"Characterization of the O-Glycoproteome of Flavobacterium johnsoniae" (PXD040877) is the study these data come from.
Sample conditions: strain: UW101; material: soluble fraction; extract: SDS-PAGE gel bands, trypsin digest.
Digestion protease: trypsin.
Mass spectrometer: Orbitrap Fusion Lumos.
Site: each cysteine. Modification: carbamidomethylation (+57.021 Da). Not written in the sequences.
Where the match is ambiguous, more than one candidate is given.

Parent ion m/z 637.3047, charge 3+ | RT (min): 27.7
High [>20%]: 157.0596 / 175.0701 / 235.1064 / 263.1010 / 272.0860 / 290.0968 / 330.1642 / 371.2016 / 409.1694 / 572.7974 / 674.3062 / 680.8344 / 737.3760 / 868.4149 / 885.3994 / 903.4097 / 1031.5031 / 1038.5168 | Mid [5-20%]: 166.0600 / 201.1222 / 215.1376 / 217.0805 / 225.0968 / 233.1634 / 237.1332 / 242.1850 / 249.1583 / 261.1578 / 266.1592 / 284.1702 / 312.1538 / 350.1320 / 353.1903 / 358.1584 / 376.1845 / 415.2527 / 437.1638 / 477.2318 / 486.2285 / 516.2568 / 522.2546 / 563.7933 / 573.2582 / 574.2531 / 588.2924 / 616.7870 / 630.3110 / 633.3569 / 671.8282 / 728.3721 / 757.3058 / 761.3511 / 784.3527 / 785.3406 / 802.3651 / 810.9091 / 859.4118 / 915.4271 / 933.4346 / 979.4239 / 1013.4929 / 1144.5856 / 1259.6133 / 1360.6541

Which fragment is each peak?
284.1702: y2, 371.2016: y3, 486.2285: y4, 573.2582: y5, 674.3062: y6, 802.3651: y7, 903.4097: y8, 1031.5031: y9, 516.2568: y9²⁺, 1144.5856: y10, 572.7974: y10²⁺, 1259.6133: y11, 630.3110: y11²⁺, 1360.6541: y12, 680.8344: y12²⁺, 737.3760: y13²⁺, 810.9091: y14²⁺, 868.4149: y15²⁺, 175.0701: b2, 290.0968: b3, 437.1638: b4, 266.1592: y2-H2O, 353.1903: y3-H2O, 235.1064: y4-NH3²⁺, 784.3527: y7-H2O, 785.3406: y7-NH3, 885.3994: y8-H2O, 1013.4929: y9-H2O, 563.7933: y10-H2O²⁺, 671.8282: y12-H2O²⁺, 728.3721: y13-H2O²⁺, 859.4118: y15-H2O²⁺, 157.0596: b2-H2O, 272.0860: b3-H2O, 761.3511: b14-H2O²⁺, 409.1694: a4, 215.1376: int(LT), 217.0805: int(TD), 225.0968: int(SH), 233.1634: int(FL-CO), 242.1850: int(IK), 261.1578: int(FL), 263.1010: int(DF), 312.1538: int(LTD-H2O), 330.1642: int(LTD), 350.1320: int(SDF), 376.1845: int(DFL), 477.2318: int(DFLT)

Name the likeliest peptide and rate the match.
1) SSDFLTDIKTQTSDSHK (confidence 99%)

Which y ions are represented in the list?
y2, y3, y4, y5, y6, y7, y8, y9, y10, y11, y12, y13, y14 and y15.